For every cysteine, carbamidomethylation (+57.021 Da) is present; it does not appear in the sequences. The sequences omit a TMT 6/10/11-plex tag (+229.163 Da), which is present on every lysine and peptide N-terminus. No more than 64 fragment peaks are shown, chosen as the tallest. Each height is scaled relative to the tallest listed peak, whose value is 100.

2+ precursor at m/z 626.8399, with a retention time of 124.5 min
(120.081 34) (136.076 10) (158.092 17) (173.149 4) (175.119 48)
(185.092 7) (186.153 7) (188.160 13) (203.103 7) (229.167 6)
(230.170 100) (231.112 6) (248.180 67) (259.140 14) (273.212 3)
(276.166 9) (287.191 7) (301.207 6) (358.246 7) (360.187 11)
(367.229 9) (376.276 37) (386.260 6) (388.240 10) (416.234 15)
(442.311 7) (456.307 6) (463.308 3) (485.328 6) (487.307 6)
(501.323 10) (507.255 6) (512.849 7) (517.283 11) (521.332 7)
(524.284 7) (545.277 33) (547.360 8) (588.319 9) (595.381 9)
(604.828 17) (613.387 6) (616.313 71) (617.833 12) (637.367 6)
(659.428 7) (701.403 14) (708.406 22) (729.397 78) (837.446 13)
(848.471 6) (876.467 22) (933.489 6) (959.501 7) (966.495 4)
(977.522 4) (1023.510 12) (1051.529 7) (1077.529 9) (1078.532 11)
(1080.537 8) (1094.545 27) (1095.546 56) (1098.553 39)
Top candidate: GEEALFTTR
Confidence: firm, 99%
Chemical formula: C52[13C]4H90N13[15N]O18 | Explained intensity: 57% | Backbone bonds with an ion: 8 of 8 | Protein: Translocation protein SEC62 (SEC62, Q99442) | Taxon: Homo sapiens
Ion assignments: 175.119: y1; 276.166: y2; 524.284: y4; 637.367: y5; 708.406: y6; 837.446: y7; 966.495: y8; 287.191: b1; 416.234: b2; 545.277: b3; 616.313: b4; 729.397: b5; 876.467: b6; 977.522: b7; 158.092: y1-NH3; 259.140: y2-NH3; 360.187: y3-NH3; 507.255: y4-NH3; 959.501: b7-H2O; 388.240: a2; 517.283: a3; 588.319: a4; 701.403: a5; 848.471: a6; 617.833: precursor-H2O(2+); 185.092: int(TT-H2O); 203.103: int(TT); 120.081: imm(F); 230.170: whole tag

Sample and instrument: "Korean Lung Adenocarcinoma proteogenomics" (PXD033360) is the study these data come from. Taxonomy: Homo sapiens. Conditions of this sample: material: lung tissue; clinical group: never-smoker lung adenocarcinoma without EGFR or ALK alteration; extract: tryptic peptides, high-pH reversed-phase fraction, global proteome; fraction: 1. The digest was prepared with trypsin. Precursors were fragmented using HCD; instrument: Q Exactive.